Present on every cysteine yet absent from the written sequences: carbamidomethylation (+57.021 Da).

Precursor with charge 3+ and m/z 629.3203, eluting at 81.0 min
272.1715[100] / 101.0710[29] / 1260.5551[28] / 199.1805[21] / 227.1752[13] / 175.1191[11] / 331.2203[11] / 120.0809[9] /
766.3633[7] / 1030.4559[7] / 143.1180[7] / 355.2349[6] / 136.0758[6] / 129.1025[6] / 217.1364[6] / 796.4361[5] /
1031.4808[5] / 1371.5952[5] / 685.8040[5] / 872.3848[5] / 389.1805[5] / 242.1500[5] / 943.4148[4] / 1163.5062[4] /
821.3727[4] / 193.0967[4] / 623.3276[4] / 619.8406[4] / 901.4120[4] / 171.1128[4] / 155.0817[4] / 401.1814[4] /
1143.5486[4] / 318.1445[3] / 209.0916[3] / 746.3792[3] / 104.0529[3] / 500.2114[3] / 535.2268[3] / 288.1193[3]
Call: ILQPGYAIEYDHVDPR
Probability correct: 65%
Competing matches: IIQPGYAIEYDHVDPR (prob. 35%)
The I/L forms fit the peaks equally well.
Observed mass: 1884.939 Da
Marked peaks for the leading candidate:
175.1191 y1
272.1715 y2
623.3276 y5
901.4120 y7
1030.4559 y8
1143.5486 y9
766.3633 y13 2+
227.1752 b2
355.2349 b3
199.1805 a2
155.0817 int(PG)
242.1500 int(LQ)
318.1445 int(PGY)
389.1805 int(PGYA)
101.0710 Q immonium
136.0758 Y immonium

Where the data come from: Peptides were produced with trypsin as the protease. Instrument used: Orbitrap Exploris 480. Fragmentation used: HCD.